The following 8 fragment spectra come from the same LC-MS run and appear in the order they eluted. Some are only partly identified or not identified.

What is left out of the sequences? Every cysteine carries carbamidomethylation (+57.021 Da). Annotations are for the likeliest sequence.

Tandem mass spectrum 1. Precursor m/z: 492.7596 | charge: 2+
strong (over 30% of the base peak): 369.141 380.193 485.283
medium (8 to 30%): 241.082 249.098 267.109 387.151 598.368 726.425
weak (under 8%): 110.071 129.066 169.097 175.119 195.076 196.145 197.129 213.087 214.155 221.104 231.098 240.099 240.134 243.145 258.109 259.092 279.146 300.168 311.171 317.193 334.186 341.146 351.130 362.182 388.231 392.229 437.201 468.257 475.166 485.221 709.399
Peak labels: 175.119 -> y(1) +R, 317.193 -> y(3) +AA, 388.231 -> y(4) +A, 485.283 -> y(5) +P, 243.145 -> y(5)^2, 598.368 -> y(6) +I, 726.425 -> y(7) +Q, 259.092 -> b(2) +EE, 387.151 -> b(3) +Q, 300.168 -> y(3)-NH3, 468.257 -> y(5)-NH3, 709.399 -> y(7)-NH3, 241.082 -> b(2)-H2O, 369.141 -> b(3)-H2O, 231.098 -> a(2), 169.097 -> PA internal, 240.099 -> EQ-H2O internal, 240.134 -> PAA internal, 258.109 -> EQ internal, 311.171 -> PAAA internal
Best hit: EEQIPAAAR (prob. 0.99)
Mods: none

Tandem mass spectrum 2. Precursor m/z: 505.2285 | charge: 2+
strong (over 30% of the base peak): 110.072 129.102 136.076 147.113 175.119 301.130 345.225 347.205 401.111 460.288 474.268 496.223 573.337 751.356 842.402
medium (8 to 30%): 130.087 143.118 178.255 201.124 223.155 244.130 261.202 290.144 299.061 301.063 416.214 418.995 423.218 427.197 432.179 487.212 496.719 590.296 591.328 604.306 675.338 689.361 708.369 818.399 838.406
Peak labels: 175.119 -> y(1) +R, 347.205 -> y(3) +AT, 460.288 -> y(4) +I, 591.328 -> y(5) +M, 751.356 -> y(6) +C, 401.111 -> b(3)-H2O, 496.223 -> prec-H2O^2, 496.719 -> prec-NH3^2
Best hit: EECMIATR (prob. 0.99)
Mods: only the fixed ones
Another precursor seems to contribute: TKGEPGTGNVVEAVR [z=3] - 345.225 -> y(3), 416.214 -> b(4), 474.268 -> y(4), 573.337 -> y(5), 842.402 -> b(9)

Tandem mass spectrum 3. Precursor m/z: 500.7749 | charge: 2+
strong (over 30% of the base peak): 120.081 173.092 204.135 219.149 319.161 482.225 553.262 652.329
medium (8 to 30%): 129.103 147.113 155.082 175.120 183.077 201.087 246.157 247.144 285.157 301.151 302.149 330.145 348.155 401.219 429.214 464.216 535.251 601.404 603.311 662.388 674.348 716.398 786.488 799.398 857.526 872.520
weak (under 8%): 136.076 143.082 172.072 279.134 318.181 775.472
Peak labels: 175.120 -> y(1) +R, 246.157 -> y(2) +A, 603.311 -> y(5) +IED, 716.398 -> y(6) +I, 172.072 -> b(2) +NG, 285.157 -> b(3) +I
Best hit: NGIIIEDAR (prob. 0.90)
Mods: none

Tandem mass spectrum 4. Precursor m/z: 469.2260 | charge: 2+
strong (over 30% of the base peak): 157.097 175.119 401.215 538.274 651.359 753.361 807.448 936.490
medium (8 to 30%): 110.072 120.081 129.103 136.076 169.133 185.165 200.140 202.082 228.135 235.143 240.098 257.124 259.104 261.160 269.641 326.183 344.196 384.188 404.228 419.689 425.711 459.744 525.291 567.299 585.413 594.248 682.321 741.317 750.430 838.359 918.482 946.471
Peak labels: 567.299 -> y(4), 682.321 -> y(5) +D, 753.361 -> y(6) +A, 425.711 -> y(7)^2 +P, 129.103 -> y(1)-H2O, 157.097 -> a(2), 228.135 -> a(3), 120.081 -> imm F
Best hit: SPADLCFK (prob. 0.90)
Mods: only the fixed ones

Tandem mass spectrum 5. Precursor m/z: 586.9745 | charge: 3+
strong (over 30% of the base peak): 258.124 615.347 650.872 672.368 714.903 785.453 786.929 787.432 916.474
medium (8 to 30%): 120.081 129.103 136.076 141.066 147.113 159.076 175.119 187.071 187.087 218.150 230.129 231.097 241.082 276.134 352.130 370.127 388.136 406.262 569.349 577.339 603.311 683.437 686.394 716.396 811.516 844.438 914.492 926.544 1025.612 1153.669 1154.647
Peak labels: 147.113 -> y(1) +K, 218.150 -> y(2) +A, 811.516 -> y(7), 406.262 -> y(7)^2, 926.544 -> y(8) +D, 1025.612 -> y(9) +V, 1153.669 -> y(10) +Q, 577.339 -> y(10)^2, 650.872 -> y(11)^2 +F, 686.394 -> y(12)^2 +A, 714.903 -> y(13)^2 +G, 786.929 -> y(15)^2 +GS, 844.438 -> y(16)^2 +D, 187.071 -> b(2) +AD, 129.103 -> y(1)-H2O, 159.076 -> a(2), 276.134 -> GAF internal, 120.081 -> imm F, 787.432 -> y(15)^2 13C
Best hit: ADGSGAFQVDQRPVLAK (prob. 0.99)
Mods: none
Another precursor seems to contribute: EEELGPETLR [z=2] - 175.119 -> y(1), 388.136 -> b(3), 615.347 -> y(5), 672.368 -> y(6), 785.453 -> y(7), 914.492 -> y(8)

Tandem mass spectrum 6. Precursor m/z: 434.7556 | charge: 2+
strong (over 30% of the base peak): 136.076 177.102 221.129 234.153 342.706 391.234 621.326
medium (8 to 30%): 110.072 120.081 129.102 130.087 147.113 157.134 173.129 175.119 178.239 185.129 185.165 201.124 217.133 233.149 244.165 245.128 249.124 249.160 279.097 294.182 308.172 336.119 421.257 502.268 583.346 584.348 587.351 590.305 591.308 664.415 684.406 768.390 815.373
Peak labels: 147.113 -> y(1) +K, 244.165 -> y(2) +P, 664.415 -> y(6), 129.102 -> y(1)-H2O, 130.087 -> y(1)-NH3, 177.102 -> a(2), 110.072 -> imm H, 120.081 -> imm F
Best hit: GFGIHLPK (prob. 0.80); alternatively ISYLFPK with an M+1 precursor (prob. 0.05); alternatively something unlisted (prob. 0.15)

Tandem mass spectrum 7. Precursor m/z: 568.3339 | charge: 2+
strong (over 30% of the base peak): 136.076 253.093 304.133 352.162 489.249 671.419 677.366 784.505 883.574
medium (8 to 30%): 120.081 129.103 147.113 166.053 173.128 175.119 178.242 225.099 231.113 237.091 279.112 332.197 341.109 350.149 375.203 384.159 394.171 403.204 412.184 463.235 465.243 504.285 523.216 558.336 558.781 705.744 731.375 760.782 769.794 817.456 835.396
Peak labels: 175.119 -> y(1) +R, 558.336 -> y(5), 671.419 -> y(6) +L, 784.505 -> y(7) +L, 883.574 -> y(8) +V, 253.093 -> b(2) +DH, 352.162 -> b(3) +V, 465.243 -> b(4) +L, 225.099 -> a(2)
Best hit: DHVLLQAIAR (prob. 0.99)
Mods: none

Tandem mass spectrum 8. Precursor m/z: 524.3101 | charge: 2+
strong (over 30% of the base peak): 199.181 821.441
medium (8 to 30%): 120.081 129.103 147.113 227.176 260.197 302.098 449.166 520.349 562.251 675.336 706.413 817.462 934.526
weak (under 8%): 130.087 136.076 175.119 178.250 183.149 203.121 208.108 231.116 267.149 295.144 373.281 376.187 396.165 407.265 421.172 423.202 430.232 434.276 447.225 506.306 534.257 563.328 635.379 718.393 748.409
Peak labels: 147.113 -> y(1) +K, 260.197 -> y(2) +I, 373.281 -> y(3) +L, 520.349 -> y(4) +F, 635.379 -> y(5) +D, 706.413 -> y(6) +A, 821.441 -> y(7) +D, 934.526 -> y(8) +I, 227.176 -> b(2) +LI, 675.336 -> b(6), 129.103 -> y(1)-H2O, 130.087 -> y(1)-NH3, 199.181 -> a(2), 302.098 -> DAD internal, 376.187 -> DFL internal, 447.225 -> ADFL internal, 449.166 -> DADF internal, 120.081 -> imm F
Best hit: LIDADFLIK (prob. 0.99)
Mods: none

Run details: The specimen is from Moorella thermoacetica ATCC 39073. The sample: strain: ATCC 39073. The proteins were cleaved with trypsin. Data were collected with HCD fragmentation on Orbitrap Fusion Lumos.